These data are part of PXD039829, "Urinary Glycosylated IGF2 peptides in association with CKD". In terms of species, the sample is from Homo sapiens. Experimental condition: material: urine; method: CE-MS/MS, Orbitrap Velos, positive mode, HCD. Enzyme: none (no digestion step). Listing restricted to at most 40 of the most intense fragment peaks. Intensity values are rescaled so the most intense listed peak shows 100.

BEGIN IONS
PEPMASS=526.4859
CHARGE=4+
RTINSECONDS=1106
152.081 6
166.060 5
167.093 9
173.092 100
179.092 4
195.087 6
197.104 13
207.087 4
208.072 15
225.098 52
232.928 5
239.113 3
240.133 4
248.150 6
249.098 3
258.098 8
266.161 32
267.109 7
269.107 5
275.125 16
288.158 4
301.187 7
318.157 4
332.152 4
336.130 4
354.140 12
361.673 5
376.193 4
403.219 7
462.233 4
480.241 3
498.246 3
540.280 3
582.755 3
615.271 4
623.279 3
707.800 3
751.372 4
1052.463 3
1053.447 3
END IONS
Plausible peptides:
1) SHEKMHEGDEGPGHHHKPG (90%)
Modifications: none
Calculated mass: 2101.9137 Da
Bond coverage: 6 of 18
Protein: Protein S100-A9 (S100A9, P06702)
Species: Homo sapiens
Precursor neutral mass: 2101.914 Da
Residues the ladder does not order: S1-H2, K4-E10, G11-H14, P18-G19
Fragment assignments: {"167.09": "internal GH-CO", "173.09": "y2", "195.09": "internal GH", "197.10": "a2", "207.09": "b2-H2O", "225.10": "b2", "239.11": "internal HE-CO", "249.10": "internal HE-H2O", "266.16": "internal HK", "267.11": "internal HE", "269.11": "internal MH", "275.13": "internal HH", "288.16": "y5++", "301.19": "y3", "336.13": "b3-H2O", "354.14": "b3", "403.22": "internal HHK", "462.23": "y9++", "540.28": "internal HHHK"}